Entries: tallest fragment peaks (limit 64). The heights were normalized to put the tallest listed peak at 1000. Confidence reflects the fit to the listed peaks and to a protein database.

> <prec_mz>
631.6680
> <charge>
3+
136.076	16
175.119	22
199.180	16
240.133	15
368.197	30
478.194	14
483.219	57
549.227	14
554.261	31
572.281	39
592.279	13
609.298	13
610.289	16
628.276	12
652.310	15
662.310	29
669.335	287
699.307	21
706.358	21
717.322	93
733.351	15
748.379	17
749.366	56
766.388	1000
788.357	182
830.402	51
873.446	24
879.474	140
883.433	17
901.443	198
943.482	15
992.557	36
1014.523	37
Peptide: APAAGADYALILPPSYFR (confident, 98%)
Bonds covered: 11 of 17
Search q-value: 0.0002
Protein match: Dihydrodipicolinate synthase (BJF96_g6072, A0A2J8C0U8)
Position in protein: 112-129
Organism: Verticillium dahliae
Observed mass: 1891.982 Da
Peptide ends: one end was not made by the enzyme
Order not shown by the fragments: A1-A3, A4-G5, A6-D7, S15-F17
Assigned peaks: 136.076 (Imm-Y); 175.119 (y1); 240.133 (b3); 368.197 (b5); 483.219 (int. PAAGAD); 554.261 (b7); 572.281 (y4); 592.279 (int. PPSYF); 652.310 (y5-NH3); 669.335 (y5); 699.307 (b8-H2O); 717.322 (b8); 748.379 (y6-H2O); 749.366 (y6-NH3); 766.388 (y6); 788.357 (b9); 873.446 (a10); 879.474 (y7); 883.433 (b10-H2O); 901.443 (b10); 992.557 (y8); 1014.523 (b11)

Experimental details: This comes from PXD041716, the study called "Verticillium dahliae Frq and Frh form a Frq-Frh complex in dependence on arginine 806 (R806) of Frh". Sample: Verticillium dahliae JR2. The study tests whether the clock proteins Frq and Frh of the plant pathogenic fungus Verticillium dahliae form a complex, and whether this depends on arginine 806 of Frh. GFP pull-downs from strains expressing Frh-GFP or Frh(R806H)-GFP were compared with a wild-type control carrying free GFP, in three biological replicates. Sample conditions: strain: JR2; material: mycelium; medium: simulated xylem medium; time: 2 days; extract: GFP pull-down eluate. Proteins were proteolysed with trypsin. The experiment used Q Exactive HF as its mass spectrometer. The software merged each recognised isotope cluster into one peak at charge 1.